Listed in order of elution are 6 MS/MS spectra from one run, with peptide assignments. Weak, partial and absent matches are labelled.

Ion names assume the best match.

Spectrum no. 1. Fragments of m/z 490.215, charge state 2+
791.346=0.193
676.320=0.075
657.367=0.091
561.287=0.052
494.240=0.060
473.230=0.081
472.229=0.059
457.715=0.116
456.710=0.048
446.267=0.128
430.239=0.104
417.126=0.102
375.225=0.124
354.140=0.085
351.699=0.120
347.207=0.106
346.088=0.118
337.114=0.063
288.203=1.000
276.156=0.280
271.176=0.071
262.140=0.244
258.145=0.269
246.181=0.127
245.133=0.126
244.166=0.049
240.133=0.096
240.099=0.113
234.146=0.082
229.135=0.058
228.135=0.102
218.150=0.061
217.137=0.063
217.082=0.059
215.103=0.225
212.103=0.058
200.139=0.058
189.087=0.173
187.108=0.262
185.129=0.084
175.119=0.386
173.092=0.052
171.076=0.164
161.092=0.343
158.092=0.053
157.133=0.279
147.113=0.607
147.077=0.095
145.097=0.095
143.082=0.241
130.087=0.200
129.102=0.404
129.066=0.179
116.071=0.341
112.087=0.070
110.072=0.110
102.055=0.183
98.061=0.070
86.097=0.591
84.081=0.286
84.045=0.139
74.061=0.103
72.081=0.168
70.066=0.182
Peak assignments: 147.113 -> y1 +K, 262.140 -> y2 +D, 375.225 -> y3 +L, 446.267 -> y4 +A, 561.287 -> y5 +D, 676.320 -> y6 +D, 791.346 -> y7 +D, 189.087 -> b2 +ST, 129.102 -> y1-18, 130.087 -> y1-17, 171.076 -> b2-18, 161.092 -> a2, 346.088 -> internal DDD, 417.126 -> internal DDDA, 74.061 -> T immonium, 84.081 -> K-17 immonium, 86.097 -> L/I immonium
Putative peptide: STDDDALDK
How sure: 99%
Not ruled out: none found
Matched intensity: 36%; Precursor neutral mass: 978.415 Da

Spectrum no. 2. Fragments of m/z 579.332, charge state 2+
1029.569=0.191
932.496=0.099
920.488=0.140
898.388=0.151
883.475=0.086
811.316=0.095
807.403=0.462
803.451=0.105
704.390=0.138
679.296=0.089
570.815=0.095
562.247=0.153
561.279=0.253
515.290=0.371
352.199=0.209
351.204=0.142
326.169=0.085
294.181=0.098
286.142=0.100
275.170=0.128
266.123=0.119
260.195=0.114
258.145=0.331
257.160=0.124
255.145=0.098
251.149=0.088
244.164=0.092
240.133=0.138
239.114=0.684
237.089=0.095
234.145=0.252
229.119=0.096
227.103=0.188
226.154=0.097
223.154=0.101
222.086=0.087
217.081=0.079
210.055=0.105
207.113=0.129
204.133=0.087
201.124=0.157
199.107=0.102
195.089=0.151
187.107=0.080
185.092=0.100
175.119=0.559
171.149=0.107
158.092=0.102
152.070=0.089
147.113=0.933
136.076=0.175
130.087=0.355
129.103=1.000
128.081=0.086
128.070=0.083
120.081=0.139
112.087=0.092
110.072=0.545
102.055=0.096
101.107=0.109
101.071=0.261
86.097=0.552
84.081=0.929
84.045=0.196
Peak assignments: 147.113 -> y1 +K, 275.170 -> y2 +Q, 704.390 -> y7, 803.451 -> y8 +V, 932.496 -> y9 +E, 1029.569 -> y10 +P, 515.290 -> y10^2, 226.154 -> b2 +KP, 883.475 -> b9, 129.103 -> y1-18, 130.087 -> y1-17, 257.160 -> y2-18, 258.145 -> y2-17, 101.107 -> a1, 570.815 -> p-17^2, 326.169 -> internal PEV, 84.045 -> E-18 immonium, 84.081 -> K-17 immonium, 101.071 -> Q immonium, 102.055 -> E immonium
Putative peptide: KPEVATGTVQK
How sure: 99%
Not ruled out: none found
Matched intensity: 43%; Precursor neutral mass: 1156.649 Da

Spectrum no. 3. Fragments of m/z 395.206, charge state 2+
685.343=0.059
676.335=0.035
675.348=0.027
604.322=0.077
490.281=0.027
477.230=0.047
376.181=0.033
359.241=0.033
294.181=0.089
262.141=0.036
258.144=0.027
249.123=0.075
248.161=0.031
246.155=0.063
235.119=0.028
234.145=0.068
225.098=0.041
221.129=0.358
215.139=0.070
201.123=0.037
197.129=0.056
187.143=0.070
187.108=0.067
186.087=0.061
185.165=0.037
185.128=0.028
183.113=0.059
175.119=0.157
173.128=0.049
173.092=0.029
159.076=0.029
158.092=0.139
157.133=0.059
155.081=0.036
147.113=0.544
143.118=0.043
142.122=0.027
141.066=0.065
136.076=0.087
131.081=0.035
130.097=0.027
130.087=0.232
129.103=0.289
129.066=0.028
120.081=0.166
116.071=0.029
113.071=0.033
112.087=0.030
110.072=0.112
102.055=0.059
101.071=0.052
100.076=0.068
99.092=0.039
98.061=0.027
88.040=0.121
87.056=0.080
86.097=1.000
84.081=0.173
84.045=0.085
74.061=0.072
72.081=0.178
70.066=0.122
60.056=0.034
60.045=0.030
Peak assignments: 175.119 -> y1 +R, 246.155 -> y2 +A, 359.241 -> y3 +I, 490.281 -> y4 +M, 604.322 -> y5 +N, 186.087 -> b2 +NA, 87.056 -> a1, 158.092 -> a2, 86.097 -> L/I immonium, 112.087 -> R-17 immonium
Putative peptide: NANMIAR
How sure: 50%
Not ruled out: NANMLAR (50%)
Leucine and isoleucine cannot be told apart here.
Precursor neutral mass: 788.397 Da

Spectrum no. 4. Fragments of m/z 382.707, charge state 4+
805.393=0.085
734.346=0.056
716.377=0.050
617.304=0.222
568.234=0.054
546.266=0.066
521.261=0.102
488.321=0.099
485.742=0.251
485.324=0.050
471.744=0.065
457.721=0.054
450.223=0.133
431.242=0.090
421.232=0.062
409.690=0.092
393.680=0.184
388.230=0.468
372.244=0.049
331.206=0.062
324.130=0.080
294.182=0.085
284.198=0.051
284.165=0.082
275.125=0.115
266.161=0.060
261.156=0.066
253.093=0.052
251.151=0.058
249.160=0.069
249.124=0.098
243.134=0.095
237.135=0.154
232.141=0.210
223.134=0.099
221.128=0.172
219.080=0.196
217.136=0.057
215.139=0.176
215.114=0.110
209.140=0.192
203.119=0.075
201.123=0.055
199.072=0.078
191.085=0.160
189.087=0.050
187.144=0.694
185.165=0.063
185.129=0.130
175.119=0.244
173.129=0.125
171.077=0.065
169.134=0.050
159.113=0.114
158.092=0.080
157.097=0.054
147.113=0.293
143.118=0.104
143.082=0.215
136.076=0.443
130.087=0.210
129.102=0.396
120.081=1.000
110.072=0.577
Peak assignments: 175.119 -> y1 +R, 232.141 -> y2 +G, 331.206 -> y3 +V, 388.230 -> y4 +G, 237.135 -> b2 +HV, 393.680 -> b6^2, 450.223 -> b7^2 +L, 485.742 -> b8^2 +A, 521.261 -> b9^2 +A, 158.092 -> y1-17, 215.114 -> y2-17, 209.140 -> a2, 110.072 -> H immonium, 136.076 -> Y immonium
Putative peptide: HVYDRDLAAVGVGR
How sure: 99%
Not ruled out: none found
Matched intensity: 33%; Precursor neutral mass: 1526.799 Da
Looks chimeric with: TIESVADHFK/3 at m/z 382.87, with 147.113 -> y1, 215.139 -> b2, 294.182 -> y2, 431.242 -> y3, 546.266 -> y4, 617.304 -> y5, 716.377 -> y6

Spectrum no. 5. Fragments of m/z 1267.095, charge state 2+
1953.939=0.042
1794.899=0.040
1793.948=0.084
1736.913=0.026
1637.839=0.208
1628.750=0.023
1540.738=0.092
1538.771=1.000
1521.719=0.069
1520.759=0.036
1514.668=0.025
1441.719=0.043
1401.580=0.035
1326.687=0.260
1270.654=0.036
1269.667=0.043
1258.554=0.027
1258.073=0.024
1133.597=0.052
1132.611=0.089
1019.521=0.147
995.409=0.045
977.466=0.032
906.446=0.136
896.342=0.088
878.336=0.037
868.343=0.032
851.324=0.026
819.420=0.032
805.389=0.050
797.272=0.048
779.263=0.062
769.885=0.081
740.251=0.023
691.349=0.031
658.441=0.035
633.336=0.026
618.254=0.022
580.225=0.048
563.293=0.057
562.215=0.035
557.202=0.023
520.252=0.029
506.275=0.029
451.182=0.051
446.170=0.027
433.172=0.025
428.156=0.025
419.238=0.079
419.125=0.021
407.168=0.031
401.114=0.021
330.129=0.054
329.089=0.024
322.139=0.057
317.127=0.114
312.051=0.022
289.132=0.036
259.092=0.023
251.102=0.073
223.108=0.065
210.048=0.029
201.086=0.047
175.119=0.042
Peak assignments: 175.119 -> y1 +R, 419.238 -> y3 +PF, 506.275 -> y4 +S, 563.293 -> y5 +G, 691.349 -> y6 +Q, 805.389 -> y7 +N, 906.446 -> y8 +T, 1019.521 -> y9 +I, 1132.611 -> y10 +I, 1269.667 -> y11 +H, 1326.687 -> y12 +G, 1441.719 -> y13 +D, 1538.771 -> y14 +P, 769.885 -> y14^2, 1637.839 -> y15 +V, 819.420 -> y15^2, 1736.913 -> y16 +V, 1793.948 -> y17 +G, 1953.939 -> y18 +C(cam), 977.466 -> y18^2, 251.102 -> b2 +SY, 322.139 -> b3 +A, 451.182 -> b4 +E, 580.225 -> b5 +E, 740.251 -> b6 +C(cam), 797.272 -> b7 +G, 896.342 -> b8 +V, 995.409 -> b9 +V, 1401.580 -> b13, 1514.668 -> b14 +I, 1520.759 -> y14-18, 1521.719 -> y14-17, 433.172 -> b4-18, 562.215 -> b5-18, 779.263 -> b7-18, 878.336 -> b8-18, 223.108 -> a2, 868.343 -> a8, 1258.073 -> p-18^2, 201.086 -> internal AE, 259.092 -> internal EE, 317.127 -> internal C(cam)GV, 330.129 -> internal AEE, 401.114 -> internal EEC(cam)-18, 407.168 -> internal PDGH, 419.125 -> internal EEC(cam), 446.170 -> internal EC(cam)GV, 520.252 -> internal PDGHI, 633.336 -> internal PDGHII
Putative peptide: SYAEEC(cam)GVVPDGHIITNQGSPFR
How sure: 99%
Not ruled out: none found
Matched intensity: 88%; Precursor neutral mass: 2532.175 Da

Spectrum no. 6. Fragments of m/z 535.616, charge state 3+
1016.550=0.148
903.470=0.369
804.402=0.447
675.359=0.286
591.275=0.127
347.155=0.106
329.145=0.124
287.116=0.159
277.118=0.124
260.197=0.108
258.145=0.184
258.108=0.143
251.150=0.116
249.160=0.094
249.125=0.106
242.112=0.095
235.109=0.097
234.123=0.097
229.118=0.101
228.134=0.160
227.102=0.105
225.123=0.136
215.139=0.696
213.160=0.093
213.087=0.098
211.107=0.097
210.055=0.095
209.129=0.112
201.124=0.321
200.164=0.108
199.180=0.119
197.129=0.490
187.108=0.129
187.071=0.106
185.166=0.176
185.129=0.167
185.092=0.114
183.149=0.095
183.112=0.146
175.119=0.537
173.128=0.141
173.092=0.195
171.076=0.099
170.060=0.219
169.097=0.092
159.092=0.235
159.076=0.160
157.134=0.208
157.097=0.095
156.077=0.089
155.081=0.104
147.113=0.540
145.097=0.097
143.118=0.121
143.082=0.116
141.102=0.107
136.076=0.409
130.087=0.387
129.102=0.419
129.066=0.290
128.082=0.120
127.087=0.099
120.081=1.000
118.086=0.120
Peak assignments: 175.119 -> y1 +R, 675.359 -> y5, 804.402 -> y6 +E, 903.470 -> y7 +V, 1016.550 -> y8 +L, 225.123 -> b2-18, 215.139 -> a2, 347.155 -> internal SSTA, 136.076 -> Y immonium
Putative peptide: EISSTALVESYIHR
How sure: 90%
Not ruled out: none found
Matched intensity: 25%; Precursor neutral mass: 1603.826 Da

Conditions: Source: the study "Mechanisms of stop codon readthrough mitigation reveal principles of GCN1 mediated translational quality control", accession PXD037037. The study covers Caenorhabditis elegans and Homo sapiens. Digestion: trypsin. Spectra were acquired by HCD fragmentation; the instrument was Q Exactive HF.